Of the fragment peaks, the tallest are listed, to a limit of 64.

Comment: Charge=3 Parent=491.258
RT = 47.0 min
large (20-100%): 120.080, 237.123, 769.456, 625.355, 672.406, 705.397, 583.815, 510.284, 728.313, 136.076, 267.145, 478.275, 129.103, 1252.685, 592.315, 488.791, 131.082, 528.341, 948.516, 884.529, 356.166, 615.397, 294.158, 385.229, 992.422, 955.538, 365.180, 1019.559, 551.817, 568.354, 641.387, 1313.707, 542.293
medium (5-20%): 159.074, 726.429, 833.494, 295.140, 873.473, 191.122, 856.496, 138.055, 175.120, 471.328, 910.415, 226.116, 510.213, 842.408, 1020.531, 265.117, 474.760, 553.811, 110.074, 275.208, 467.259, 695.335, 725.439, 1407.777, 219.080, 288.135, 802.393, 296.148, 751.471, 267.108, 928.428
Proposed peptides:
1. SAFFADKLNLAM[+15.9949]K - confident, 99%
Calculated monoisotopic mass: 1470.7541 Da
Backbone bonds with an ion: 9 of 12
Protein match: Annexin (LOC109083873, A0A8C2IZC4)
Species: Cyprinus carpio
Assignments: 365.180 is y(3); 478.275 is y(4); 592.315 is y(5); 705.397 is y(6); 833.494 is y(7); 948.516 is y(8); 474.760 is y(8)++; 1019.559 is y(9); 510.284 is y(9)++; 583.815 is y(10)++; 1313.707 is y(11); 159.074 is b(2); 129.103 is y(1)-H2O; 551.817 is y(10)-CH4SO++; 288.135 is b(3)-H2O; 131.082 is a(2); 120.080 is Imm-F

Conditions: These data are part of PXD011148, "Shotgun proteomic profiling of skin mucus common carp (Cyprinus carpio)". Sample species: Cyprinus carpio. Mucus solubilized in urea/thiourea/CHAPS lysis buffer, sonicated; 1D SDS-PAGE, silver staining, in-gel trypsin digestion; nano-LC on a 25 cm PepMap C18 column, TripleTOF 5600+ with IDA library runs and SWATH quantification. The proteins underwent trypsin digestion. Mass spectrometer: TripleTOF 5600.